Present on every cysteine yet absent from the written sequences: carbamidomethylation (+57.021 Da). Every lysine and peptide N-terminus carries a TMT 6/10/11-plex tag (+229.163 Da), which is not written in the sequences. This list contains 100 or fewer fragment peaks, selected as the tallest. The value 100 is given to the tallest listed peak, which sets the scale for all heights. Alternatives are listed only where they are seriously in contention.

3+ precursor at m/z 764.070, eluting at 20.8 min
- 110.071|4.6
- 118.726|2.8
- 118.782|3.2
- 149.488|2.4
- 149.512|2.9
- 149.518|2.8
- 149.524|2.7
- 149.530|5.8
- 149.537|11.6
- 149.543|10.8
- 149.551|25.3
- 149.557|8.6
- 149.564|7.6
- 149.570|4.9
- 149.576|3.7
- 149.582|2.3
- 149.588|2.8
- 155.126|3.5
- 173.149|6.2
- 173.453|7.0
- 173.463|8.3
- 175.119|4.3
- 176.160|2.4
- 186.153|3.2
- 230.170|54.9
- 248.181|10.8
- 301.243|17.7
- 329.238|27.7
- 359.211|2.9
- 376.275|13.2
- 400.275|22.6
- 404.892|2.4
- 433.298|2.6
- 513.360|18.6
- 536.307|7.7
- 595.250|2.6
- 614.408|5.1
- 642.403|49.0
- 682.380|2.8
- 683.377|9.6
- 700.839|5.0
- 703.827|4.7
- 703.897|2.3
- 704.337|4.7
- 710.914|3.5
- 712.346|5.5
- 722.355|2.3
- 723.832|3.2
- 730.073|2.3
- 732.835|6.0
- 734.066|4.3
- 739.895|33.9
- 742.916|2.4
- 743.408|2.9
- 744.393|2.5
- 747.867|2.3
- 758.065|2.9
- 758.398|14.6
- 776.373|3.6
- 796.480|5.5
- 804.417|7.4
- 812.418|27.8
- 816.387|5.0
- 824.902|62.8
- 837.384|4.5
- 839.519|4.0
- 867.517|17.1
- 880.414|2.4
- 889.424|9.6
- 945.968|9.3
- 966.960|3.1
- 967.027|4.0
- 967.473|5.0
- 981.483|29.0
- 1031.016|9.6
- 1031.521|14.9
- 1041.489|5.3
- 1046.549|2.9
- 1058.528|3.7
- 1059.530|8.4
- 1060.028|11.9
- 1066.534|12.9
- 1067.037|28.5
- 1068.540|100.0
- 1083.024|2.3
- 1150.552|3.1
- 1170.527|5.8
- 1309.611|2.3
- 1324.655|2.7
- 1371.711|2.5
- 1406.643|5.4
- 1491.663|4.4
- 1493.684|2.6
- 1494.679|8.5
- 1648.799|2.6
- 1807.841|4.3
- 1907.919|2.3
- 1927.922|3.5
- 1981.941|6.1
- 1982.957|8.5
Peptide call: VAIEPGAPRENDEFCK
Est. probability: 0.99
Calculated mass: 2289.1829 Da; Cleavages seen: 14 of 15; Protein: Sorbitol dehydrogenase (SORD, Q00796); Protein positions: 92-107; Precursor neutral mass: 2289.188 Da; Order not shown by the fragments: P8-R9
Labelled peaks: {"824.902": "y12^2+", "230.170": "tag ion", "642.403": "b4", "739.895": "b12^2+", "981.483": "y15^2+", "812.418": "y4", "329.238": "b1", "400.275": "b2", "513.360": "b3", "301.243": "a1", "867.517": "b7", "758.398": "p-NH3^3+", "376.275": "y1", "683.377": "y3", "889.424": "y13^2+", "945.968": "y14^2+", "536.307": "y2", "804.417": "b13^2+", "1170.527": "y7", "796.480": "b6", "712.346": "y9^2+", "1041.489": "y6", "614.408": "a4", "816.387": "y12-NH3^2+", "703.827": "y9-NH3^2+", "839.519": "a7", "776.373": "y11^2+", "758.065": "p-H2O^3+", "682.380": "b11^2+", "1648.799": "y12", "880.414": "y13-H2O^2+", "747.867": "y10^2+", "1309.611": "y8-NH3"}

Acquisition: In terms of species, the sample is from Homo sapiens. Experimental condition: material: sperm from semen; clinical group: normal. Digest: trypsin. These are HCD spectra acquired on Orbitrap Fusion.